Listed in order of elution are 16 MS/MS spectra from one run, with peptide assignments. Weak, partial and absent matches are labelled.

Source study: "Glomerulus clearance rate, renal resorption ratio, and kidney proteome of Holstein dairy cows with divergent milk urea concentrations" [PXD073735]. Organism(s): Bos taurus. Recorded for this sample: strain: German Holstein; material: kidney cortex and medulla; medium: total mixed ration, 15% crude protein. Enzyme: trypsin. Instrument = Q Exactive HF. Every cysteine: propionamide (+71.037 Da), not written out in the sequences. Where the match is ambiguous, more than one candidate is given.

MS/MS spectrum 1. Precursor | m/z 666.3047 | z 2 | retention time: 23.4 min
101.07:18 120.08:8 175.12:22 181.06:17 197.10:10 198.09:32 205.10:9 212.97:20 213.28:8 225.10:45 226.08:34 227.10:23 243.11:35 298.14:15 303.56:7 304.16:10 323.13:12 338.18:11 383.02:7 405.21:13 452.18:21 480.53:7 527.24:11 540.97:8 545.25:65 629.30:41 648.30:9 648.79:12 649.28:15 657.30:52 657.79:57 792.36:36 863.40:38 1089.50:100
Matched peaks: 175.12 [y1 +R] | 304.16 [y2 +E] | 405.21 [y3 +T] | 629.30 [y5 +SH] | 792.36 [y6 +Y] | 863.40 [y7 +A] | 1089.50 [y9 +PE] | 545.25 [y9^2] | 243.11 [b2 +QN] | 225.10 [b2-H2O] | 226.08 [b2-NH3] | 323.13 [b3-NH3] | 452.18 [b4-NH3] | 101.07 [a1] | 657.30 [precursor-H2O^2] | 657.79 [precursor-NH3^2] | 227.10 [internal-PE] | 298.14 [internal-PEA]
Candidate: QNPEAYSHTER [very strong]
Calculated mass: 1330.5902 Da
Intensity explained: 77%
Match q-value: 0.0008

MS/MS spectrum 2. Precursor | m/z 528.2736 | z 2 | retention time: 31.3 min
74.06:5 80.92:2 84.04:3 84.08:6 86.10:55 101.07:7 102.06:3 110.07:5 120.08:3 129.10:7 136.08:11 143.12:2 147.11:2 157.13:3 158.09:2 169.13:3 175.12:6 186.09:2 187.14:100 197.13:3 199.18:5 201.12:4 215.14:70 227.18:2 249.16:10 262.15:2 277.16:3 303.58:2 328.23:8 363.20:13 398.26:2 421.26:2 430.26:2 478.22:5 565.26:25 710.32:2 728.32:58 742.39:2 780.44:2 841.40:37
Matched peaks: 175.12 [y1 +R] | 262.15 [y2 +S] | 363.20 [y3 +T] | 478.22 [y4 +D] | 565.26 [y5 +S] | 728.32 [y6 +Y] | 841.40 [y7 +I] | 215.14 [b2 +TL] | 328.23 [b3 +I] | 158.09 [y1-NH3] | 710.32 [y6-H2O] | 197.13 [b2-H2O] | 74.06 [a1] | 187.14 [a2] | 199.18 [internal-LI-CO] | 227.18 [internal-LI] | 249.16 [internal-IY-CO] | 277.16 [internal-IY] | 86.10 [imm L/I] | 136.08 [imm Y]
Candidate: TLIYSDTSR [moderate]

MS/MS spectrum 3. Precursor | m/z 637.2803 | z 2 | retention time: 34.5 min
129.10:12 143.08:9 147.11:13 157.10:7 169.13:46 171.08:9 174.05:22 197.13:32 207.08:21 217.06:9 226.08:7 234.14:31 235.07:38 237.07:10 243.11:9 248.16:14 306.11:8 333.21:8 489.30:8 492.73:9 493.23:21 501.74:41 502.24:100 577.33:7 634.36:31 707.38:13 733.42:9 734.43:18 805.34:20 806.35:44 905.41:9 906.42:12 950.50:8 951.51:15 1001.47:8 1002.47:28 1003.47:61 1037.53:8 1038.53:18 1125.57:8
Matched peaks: 147.11 [y1 +K] | 248.16 [y2 +T] | 489.30 [y4 +LQ] | 707.38 [y6 +SM] | 306.11 [b2 +SW(+31.99)] | 129.10 [y1-H2O]
Candidate: SW(+31.99)NM(+15.99)SMLQTK [weak]

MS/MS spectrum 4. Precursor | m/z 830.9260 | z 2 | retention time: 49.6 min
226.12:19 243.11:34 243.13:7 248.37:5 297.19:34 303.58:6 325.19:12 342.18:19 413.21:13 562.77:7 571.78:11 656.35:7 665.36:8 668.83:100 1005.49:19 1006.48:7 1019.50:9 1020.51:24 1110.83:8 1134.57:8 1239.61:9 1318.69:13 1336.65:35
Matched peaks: 665.36 [y5] | 1005.49 [y8 +PQD] | 571.78 [y9^2 +H] | 1239.61 [y10 +P] | 1336.65 [y11 +P] | 668.83 [y11^2] | 226.12 [b3 +PAG] | 325.19 [b4 +V] | 656.35 [b7 +PPH] | 297.19 [a4] | 243.13 [internal-LE]
Candidate: PAGVPPHPQDLEFTR [strong]
Calculated mass: 1659.8369 Da
Intensity explained: 63%
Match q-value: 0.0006

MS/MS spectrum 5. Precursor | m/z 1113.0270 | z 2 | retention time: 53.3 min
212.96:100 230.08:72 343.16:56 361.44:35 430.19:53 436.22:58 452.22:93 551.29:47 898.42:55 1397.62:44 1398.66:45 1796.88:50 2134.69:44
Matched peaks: 452.22 [y4] | 551.29 [y5 +V] | 1397.62 [y13] | 898.42 [y17^2] | 230.08 [b2 +ND] | 343.16 [b3 +L] | 430.19 [b4 +S]
Candidate: NDLSPTTVM(+15.99)SEGAQNIVAAM(+31.99)K [weak]

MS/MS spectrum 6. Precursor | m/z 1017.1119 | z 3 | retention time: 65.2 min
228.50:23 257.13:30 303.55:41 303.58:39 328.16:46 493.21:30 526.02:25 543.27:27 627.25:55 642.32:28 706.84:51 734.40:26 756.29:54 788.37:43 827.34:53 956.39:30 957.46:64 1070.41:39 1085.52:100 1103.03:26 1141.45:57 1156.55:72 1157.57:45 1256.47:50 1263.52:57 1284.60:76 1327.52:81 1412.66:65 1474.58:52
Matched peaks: 627.25 [y4] | 756.29 [y5 +E] | 827.34 [y6 +A] | 956.39 [y7 +E] | 1070.41 [y8 +N] | 1141.45 [y9 +A] | 1256.47 [y10 +D] | 1327.52 [y11 +A] | 1474.58 [y12 +F] | 642.32 [b5] | 957.46 [b8 +DSL] | 1085.52 [b9 +Q] | 543.27 [b9^2] | 1156.55 [b10 +A] | 1284.60 [b11 +Q] | 1412.66 [b12 +Q] | 706.84 [b12^2] | 788.37 [b13^2 +Y] | 1263.52 [y11-CH4SO] | 257.13 [internal-QQ] | 328.16 [internal-QAQ]
Candidate: RQDLEDSLQAQQYFADANEAESW(+31.99)M(+15.99)R [strong]
Calculated mass: 3048.3156 Da
Intensity explained: 81%
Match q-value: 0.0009

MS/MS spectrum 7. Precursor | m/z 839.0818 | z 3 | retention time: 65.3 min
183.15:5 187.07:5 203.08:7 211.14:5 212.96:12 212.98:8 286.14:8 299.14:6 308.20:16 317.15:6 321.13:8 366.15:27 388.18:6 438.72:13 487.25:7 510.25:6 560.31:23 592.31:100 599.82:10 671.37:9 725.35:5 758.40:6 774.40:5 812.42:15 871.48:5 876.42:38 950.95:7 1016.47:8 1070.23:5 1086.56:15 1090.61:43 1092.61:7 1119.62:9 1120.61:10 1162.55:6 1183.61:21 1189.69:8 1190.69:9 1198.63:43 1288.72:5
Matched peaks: 876.42 [y8] | 438.72 [y8^2] | 1086.56 [y10 +PL] | 1183.61 [y11 +P] | 592.31 [y11^2] | 812.42 [y16^2] | 187.07 [b2 +EG] | 286.14 [b3 +V] | 1162.55 [b12] | 1119.62 [y11-CH4SO] | 560.31 [y11-CH4SO^2] | 510.25 [b5-H2O] | 725.35 [b8-H2O] | 183.15 [internal-PL-CO] | 211.14 [internal-PL] | 308.20 [internal-PPL]
Candidate: EGVIEAGSFQGSPAPPLPSVM(+15.99)SPSR picked at isotope +2 [strong]
Calculated mass: 2512.2268 Da
Intensity explained: 52%
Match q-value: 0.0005

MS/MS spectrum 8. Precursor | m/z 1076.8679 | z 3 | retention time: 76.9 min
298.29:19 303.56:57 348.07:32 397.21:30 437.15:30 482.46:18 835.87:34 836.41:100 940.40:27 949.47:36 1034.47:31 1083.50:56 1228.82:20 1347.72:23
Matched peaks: 836.41 [y8] | 1347.72 [y13] | 437.15 [b3 +DCF] | 835.87 [b15^2] | 1083.50 [b20^2] | 397.21 [internal-PIAD]
Candidate: DCFIVYQGHHGDVGAPIADVILPGAAYTEK picked at isotope +1 [weak]

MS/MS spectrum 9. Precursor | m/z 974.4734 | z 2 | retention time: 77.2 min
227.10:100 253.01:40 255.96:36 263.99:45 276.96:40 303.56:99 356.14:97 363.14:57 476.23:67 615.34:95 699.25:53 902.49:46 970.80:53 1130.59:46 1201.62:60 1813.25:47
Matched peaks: 615.34 [y5] | 902.49 [y8 +SSL] | 1130.59 [y10 +DL] | 1201.62 [y11 +A] | 227.10 [b2 +PE] | 356.14 [b3 +E]
Candidate: PEEYDLADLSSLPEIEK [strong]
Calculated mass: 1946.9361 Da
Intensity explained: 45%
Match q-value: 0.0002

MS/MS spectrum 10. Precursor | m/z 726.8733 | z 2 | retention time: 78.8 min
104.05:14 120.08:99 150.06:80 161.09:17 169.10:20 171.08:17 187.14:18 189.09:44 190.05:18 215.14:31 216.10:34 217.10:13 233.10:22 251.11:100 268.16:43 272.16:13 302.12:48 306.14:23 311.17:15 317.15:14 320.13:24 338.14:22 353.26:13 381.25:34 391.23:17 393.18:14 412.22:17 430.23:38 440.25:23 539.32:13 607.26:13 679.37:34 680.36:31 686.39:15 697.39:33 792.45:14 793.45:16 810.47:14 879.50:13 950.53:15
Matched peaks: 150.06 [y1 +M] | 251.11 [y2 +T] | 338.14 [y3 +S] | 215.14 [b2 +LT] | 430.23 [b4 +NT] | 697.39 [b7 +PAV] | 810.47 [b8 +I] | 233.10 [y2-H2O] | 320.13 [y3-H2O] | 311.17 [b3-H2O] | 412.22 [b4-H2O] | 679.37 [b7-H2O] | 680.36 [b7-NH3] | 792.45 [b8-H2O] | 793.45 [b8-NH3] | 879.50 [b9-H2O] | 950.53 [b10-H2O] | 187.14 [a2] | 161.09 [internal-ST-CO] | 169.10 [internal-PA] | 171.08 [internal-ST-H2O] | 189.09 [internal-ST] | 216.10 [internal-TN] | 268.16 [internal-PAV] | 272.16 [internal-ISA] | 306.14 [internal-SAF] | 317.15 [internal-TNT] | 381.25 [internal-PAVI] | 393.18 [internal-SAFS] | 539.32 [internal-PAVISA] | 104.05 [imm M] | 120.08 [imm F]
Candidate: LTNTPAVISAFSTM [very strong]
Calculated mass: 1451.7330 Da
Intensity explained: 86%
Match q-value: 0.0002

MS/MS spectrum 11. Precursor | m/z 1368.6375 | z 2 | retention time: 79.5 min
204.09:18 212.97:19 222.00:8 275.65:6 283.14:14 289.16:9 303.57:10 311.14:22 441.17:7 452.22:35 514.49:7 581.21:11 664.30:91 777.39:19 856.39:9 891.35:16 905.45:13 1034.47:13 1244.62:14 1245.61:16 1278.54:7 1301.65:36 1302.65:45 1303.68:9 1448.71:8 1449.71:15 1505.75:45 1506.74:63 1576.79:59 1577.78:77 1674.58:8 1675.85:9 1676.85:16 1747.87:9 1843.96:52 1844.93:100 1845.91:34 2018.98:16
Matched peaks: 289.16 [y2 +NR] | 452.22 [y3 +Y] | 664.30 [y5 +PD] | 777.39 [y6 +L] | 905.45 [y7 +Q] | 1034.47 [y8 +E] | 1244.62 [y10 +PI] | 1301.65 [y11 +G] | 1448.71 [y12 +F] | 1505.75 [y13 +G] | 1576.79 [y14 +A] | 1675.85 [y15 +V] | 1843.96 [y17 +PA] | 311.14 [b2 +YF] | 891.35 [b6] | 283.14 [a2] | 581.21 [internal-YDQC] | 1245.61 [y10 13C] | 1302.65 [y11 13C] | 1449.71 [y12 13C] | 1506.74 [y13 13C] | 1676.85 [y15 13C]
Candidate: YFYDQCPAVAGFGPIEQLPDYNR picked at isotope +2 [very strong]
Calculated mass: 2733.2533 Da
Intensity explained: 64%
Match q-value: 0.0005

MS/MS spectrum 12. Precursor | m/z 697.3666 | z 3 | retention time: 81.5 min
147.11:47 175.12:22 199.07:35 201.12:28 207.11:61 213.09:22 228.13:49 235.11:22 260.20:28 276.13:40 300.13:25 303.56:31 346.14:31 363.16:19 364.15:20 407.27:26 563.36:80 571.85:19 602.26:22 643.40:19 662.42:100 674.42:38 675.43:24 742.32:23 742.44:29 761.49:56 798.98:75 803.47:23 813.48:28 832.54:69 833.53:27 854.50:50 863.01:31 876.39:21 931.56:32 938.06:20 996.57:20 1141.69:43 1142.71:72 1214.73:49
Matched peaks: 147.11 [y1 +K] | 260.20 [y2 +L] | 407.27 [y3 +F] | 563.36 [y5 +GV] | 662.42 [y6 +V] | 761.49 [y7 +V] | 832.54 [y8 +A] | 1214.73 [y12] | 876.39 [b9] | 602.26 [b7-H2O]
Candidate: GDFGTAAQQPDGLAVVGVFLK [strong]
Calculated mass: 2089.0844 Da
Intensity explained: 34%
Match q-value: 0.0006

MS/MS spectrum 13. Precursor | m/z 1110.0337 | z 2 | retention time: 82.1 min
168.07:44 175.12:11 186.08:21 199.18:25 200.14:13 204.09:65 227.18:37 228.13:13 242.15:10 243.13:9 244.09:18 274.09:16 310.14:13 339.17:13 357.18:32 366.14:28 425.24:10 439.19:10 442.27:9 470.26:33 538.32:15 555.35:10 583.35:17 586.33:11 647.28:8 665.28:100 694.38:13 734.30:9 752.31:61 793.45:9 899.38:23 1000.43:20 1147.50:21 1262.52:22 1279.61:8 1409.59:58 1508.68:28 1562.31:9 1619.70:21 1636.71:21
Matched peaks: 310.14 [y2 +M(+31.99)K] | 439.19 [y3 +E] | 665.28 [y5 +PE] | 752.31 [y6 +S] | 899.38 [y7 +F] | 1000.43 [y8 +T] | 1147.50 [y9 +F] | 1262.52 [y10 +D] | 1409.59 [y11 +F] | 1636.71 [y13 +QV] | 227.18 [b2 +IL] | 470.26 [b4 +EN] | 583.35 [b5 +I] | 647.28 [y5-H2O] | 734.30 [y6-H2O] | 1619.70 [y13-NH3] | 694.38 [b6-NH3] | 793.45 [b7-NH3] | 199.18 [a2] | 442.27 [a4] | 555.35 [a5] | 200.14 [internal-NI-CO] | 228.13 [internal-NI] | 242.15 [internal-IQ] | 243.13 [internal-LE] | 244.09 [internal-EN] | 339.17 [internal-LEN-H2O] | 357.18 [internal-LEN]
Candidate: ILENIQVFDFTFSPEEM(+31.99)K [strong]
Calculated mass: 2218.0504 Da
Intensity explained: 71%
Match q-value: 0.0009

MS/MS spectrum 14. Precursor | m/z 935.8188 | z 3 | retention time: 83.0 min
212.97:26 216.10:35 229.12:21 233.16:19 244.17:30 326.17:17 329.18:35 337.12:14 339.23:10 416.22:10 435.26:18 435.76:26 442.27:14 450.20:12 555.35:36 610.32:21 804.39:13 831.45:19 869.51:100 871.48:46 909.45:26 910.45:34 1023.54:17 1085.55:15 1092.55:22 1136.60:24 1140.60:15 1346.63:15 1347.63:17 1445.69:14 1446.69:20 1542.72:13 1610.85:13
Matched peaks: 244.17 [y4^2] | 869.51 [y8] | 435.26 [y8^2] | 216.10 [b2 +TN] | 329.18 [b3 +I] | 555.35 [b5 +LL] | 435.76 [y8^2 13C]
Candidate: TNILLLGDSMGDLTM(+15.99)ADGVPGVENILK picked at isotope +3 [weak] or TNILLLGDSM(+15.99)GDLTMADGVPGVENILK picked at isotope +3 [very weak]
Positional isomers that this scan does not fully resolve.

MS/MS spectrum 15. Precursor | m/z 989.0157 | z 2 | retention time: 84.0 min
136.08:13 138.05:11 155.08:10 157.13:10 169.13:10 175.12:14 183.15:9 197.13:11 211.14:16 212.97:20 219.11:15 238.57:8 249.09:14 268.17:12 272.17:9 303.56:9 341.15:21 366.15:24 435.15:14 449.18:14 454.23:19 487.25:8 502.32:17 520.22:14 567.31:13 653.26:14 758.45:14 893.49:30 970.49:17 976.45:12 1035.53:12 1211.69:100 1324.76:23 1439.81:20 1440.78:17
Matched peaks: 502.32 [y4] | 758.45 [y6 +IE(+14.02)] | 1211.69 [y10] | 1324.76 [y11 +L] | 1439.81 [y12 +D] | 219.11 [b2 +AF] | 366.15 [b3 +M(+15.99)] | 653.26 [b6 +TAD] | 449.18 [b4-H2O] | 520.22 [b5-H2O] | 183.15 [internal-LP-CO] | 211.14 [internal-LP] | 249.09 [internal-M(+15.99)T] | 341.15 [internal-PNE] | 454.23 [internal-LPNE] | 567.31 [internal-PNELI]
Candidate: AFM(+15.99)TADLPNELIE(+14.02)LLEK [very weak]

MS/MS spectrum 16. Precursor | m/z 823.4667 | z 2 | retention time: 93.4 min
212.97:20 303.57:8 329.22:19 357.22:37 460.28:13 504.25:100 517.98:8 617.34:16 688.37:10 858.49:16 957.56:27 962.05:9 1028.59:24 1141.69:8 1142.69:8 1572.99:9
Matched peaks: no ion series assigned
Candidate: unknown